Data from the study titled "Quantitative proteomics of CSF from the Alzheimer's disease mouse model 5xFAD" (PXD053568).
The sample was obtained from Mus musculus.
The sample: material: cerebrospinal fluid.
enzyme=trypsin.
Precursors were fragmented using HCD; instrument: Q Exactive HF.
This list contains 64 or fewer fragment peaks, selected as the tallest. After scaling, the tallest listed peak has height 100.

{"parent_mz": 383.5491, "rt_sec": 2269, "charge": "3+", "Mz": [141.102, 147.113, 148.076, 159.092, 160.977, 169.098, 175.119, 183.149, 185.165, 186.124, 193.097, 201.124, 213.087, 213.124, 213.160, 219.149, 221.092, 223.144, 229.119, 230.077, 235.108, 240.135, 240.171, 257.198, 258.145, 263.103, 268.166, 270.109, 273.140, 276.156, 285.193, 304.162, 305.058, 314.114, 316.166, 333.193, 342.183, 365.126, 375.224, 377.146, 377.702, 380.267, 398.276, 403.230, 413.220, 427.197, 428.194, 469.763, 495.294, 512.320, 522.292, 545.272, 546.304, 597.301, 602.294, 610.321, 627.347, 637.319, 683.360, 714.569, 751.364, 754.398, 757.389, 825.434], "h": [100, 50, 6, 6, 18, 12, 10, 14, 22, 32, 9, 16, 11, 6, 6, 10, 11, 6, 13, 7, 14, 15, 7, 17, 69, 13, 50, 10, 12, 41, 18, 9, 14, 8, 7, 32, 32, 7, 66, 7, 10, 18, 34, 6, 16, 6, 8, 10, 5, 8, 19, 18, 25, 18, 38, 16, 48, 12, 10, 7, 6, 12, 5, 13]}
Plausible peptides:
1. [Carbamidomethyl]-KVINDFVEK, tentative, 55%
2. K[Carbamidomethyl]VINDFVEK, speculative, 35%
Same sequence; the site is what is uncertain.
Neutral mass: 1147.625 Da
Assignments (first sequence):
ion	m/z
y1	147.113
internal-VI-CO	185.165
b1	186.124
internal-VE-CO	201.124
internal-VI	213.160
internal-VE	229.119
internal-ND	230.077
internal-DF-CO	235.108
a2	257.198
y2-H2O	258.145
internal-DF	263.103
b2-NH3	268.166
y2	276.156
b2	285.193
y3	375.224
internal-NDF	377.146
b3-H2O	380.267
b3	398.276
b4-NH3	495.294
b4	512.320
y4	522.292
b5-NH3	610.321
b5	627.347
y5	637.319
y6	751.364
b6-NH3	757.389